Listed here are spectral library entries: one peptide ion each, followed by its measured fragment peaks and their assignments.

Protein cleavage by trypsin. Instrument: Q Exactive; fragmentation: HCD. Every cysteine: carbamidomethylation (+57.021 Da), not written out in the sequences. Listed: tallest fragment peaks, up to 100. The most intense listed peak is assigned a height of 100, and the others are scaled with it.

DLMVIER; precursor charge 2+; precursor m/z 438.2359
[61.011, 1]
[70.066, 10]
[71.929, 3]
[72.082, 41] <immonium V>
[74.061, 6]
[84.045, 8] <immonium E-H2O>
[84.081, 7]
[85.040, 2]
[86.097, 37] <immonium L/I>
[88.040, 3] <a1>
[96.871, 4]
[96.877, 1]
[100.064, 9]
[101.072, 1]
[102.056, 6] <immonium E>
[104.053, 25] <immonium M>
[110.072, 1]
[120.081, 43]
[128.058, 9]
[129.102, 13]
[130.086, 3]
[136.076, 12]
[141.102, 1]
[143.118, 7]
[145.097, 3]
[147.113, 9]
[156.102, 1]
[169.133, 4]
[171.112, 6]
[175.119, 24] <y1>
[183.113, 5]
[185.165, 1]
[187.071, 3]
[191.118, 21]
[197.128, 1]
[201.123, 100] <a2>
[203.121, 11] <internal MV-CO>
[215.138, 1] <internal IE-CO>
[218.150, 1]
[219.113, 26]
[229.118, 38] <b2>
[231.116, 5] <internal MV>
[235.144, 3]
[242.150, 1]
[243.134, 2] <internal IE>
[247.108, 4]
[249.160, 4]
[260.196, 8]
[263.139, 5]
[266.149, 1]
[269.124, 3]
[273.160, 1]
[275.102, 1]
[277.155, 2]
[287.135, 4] <y2-NH3>
[288.203, 1]
[292.129, 8]
[304.162, 5] <y2>
[315.136, 3]
[318.180, 4]
[320.124, 1]
[324.183, 2] <y5++>
[329.697, 1]
[334.138, 1]
[359.266, 4]
[360.157, 7] <b3>
[375.237, 5]
[388.225, 2]
[400.219, 3] <y3-NH3>
[417.246, 36] <y3>
[446.270, 5]
[459.291, 6]
[464.264, 2]
[488.285, 12]
[498.339, 3]
[516.314, 47] <y4>
[522.329, 8]
[546.750, 1]
[558.365, 7]
[559.319, 29]
[561.255, 2]
[599.390, 4]
[621.395, 2]
[647.354, 57] <y5>
[649.350, 1]
[658.388, 26]
[670.388, 2]
[674.312, 1]
[678.395, 1]
[692.324, 3]
[729.425, 7]
[762.453, 1]
Match probability: 95%

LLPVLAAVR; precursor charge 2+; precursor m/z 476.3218
[70.066, 21] <immonium P>
[70.598, 1]
[72.082, 6] <immonium V>
[80.608, 2]
[84.045, 9]
[84.082, 4]
[86.097, 100] <immonium L/I>
[88.040, 5]
[96.876, 3]
[101.071, 6]
[102.056, 4]
[104.053, 2]
[110.072, 1]
[115.050, 1]
[115.087, 1]
[120.081, 11]
[129.066, 1]
[129.102, 9]
[130.050, 6]
[130.086, 4]
[136.076, 3]
[143.118, 2] <internal AV-CO>
[147.113, 10]
[155.081, 1]
[156.077, 3]
[157.061, 3]
[157.134, 5] <internal LA-CO>
[169.134, 27] <internal PV-CO>
[171.112, 1] <internal AV>
[173.092, 1]
[173.128, 5]
[175.071, 21]
[175.119, 8] <y1>
[183.077, 1]
[184.071, 2]
[185.056, 3]
[185.128, 3] <internal LA>
[191.118, 1]
[197.129, 23] <internal PV>
[199.181, 28] <a2>
[201.087, 3]
[201.124, 4]
[203.066, 14]
[211.144, 2] <internal LP>
[219.113, 1]
[226.155, 1]
[227.175, 8] <b2>
[233.165, 7]
[235.108, 1]
[241.082, 1]
[242.186, 2]
[258.108, 1]
[260.197, 24]
[261.160, 7]
[270.145, 5]
[298.140, 14]
[310.213, 4] <internal LPV>
[312.119, 1]
[312.177, 3]
[316.150, 4]
[318.193, 1]
[329.144, 1]
[334.185, 1]
[339.239, 1]
[345.225, 3] <y3>
[361.192, 1]
[363.237, 62] <y7++>
[369.704, 6]
[375.224, 10]
[376.187, 11]
[387.877, 2]
[416.262, 10] <y4>
[425.200, 1]
[426.245, 4]
[440.237, 3]
[457.212, 2]
[461.278, 2]
[461.763, 3]
[463.219, 1]
[470.281, 1]
[488.308, 14]
[489.269, 3]
[489.318, 2]
[517.277, 1]
[526.287, 2]
[529.346, 41] <y5>
[553.322, 3]
[581.311, 2]
[581.799, 3]
[585.310, 5]
[628.417, 9] <y6>
[635.377, 29]
[656.343, 10]
[667.363, 6]
[721.369, 1]
[725.467, 36] <y7>
[727.376, 4]
[738.400, 11]
[748.463, 10]
[851.480, 1]
Match probability: 99%